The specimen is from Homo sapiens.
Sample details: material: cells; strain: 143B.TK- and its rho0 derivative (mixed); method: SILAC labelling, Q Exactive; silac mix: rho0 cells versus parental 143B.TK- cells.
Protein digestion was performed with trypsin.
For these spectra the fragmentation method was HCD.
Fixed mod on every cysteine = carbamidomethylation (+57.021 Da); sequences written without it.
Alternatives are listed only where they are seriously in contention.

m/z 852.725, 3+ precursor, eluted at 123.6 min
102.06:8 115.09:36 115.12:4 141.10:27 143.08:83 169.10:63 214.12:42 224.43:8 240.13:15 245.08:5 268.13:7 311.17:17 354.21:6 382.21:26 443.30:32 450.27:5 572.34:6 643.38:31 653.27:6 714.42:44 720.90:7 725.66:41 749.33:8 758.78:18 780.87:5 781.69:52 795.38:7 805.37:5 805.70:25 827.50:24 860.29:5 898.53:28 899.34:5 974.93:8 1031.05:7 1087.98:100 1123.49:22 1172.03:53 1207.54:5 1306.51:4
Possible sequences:
1) AAAPAPEEEMDECEQALAAEPKAK, probability 90%
PTMs: only the fixed ones
Matched intensity: 83%
Bonds covered: 11 of 23
Protein match: Elongation factor 1-gamma (EEF1G, P26641)
Protein positions: 254-277
Protein's organism: Homo sapiens
Order not fixed by the main ion series: P6-E7, E8-Q15, P21-K24
What each peak is: 102.06: imm. E; 115.09: a2+; 141.10: int. AP-CO; 143.08: b2+; 169.10: int. AP; 214.12: b3+; 240.13: int. AAP; 245.08: int. DE; 311.17: b4+; 354.21: a5+; 382.21: b5+; 443.30: y4+; 572.34: y5+; 643.38: y6+; 653.27: int. PAPEEE; 714.42: y7+; 781.69: y21+++; 805.37: y22+++; 827.50: y8+; 898.53: y9+; 974.93: y17++; 1087.98: y19++; 1123.49: y20++; 1172.03: y21++; 1207.54: y22++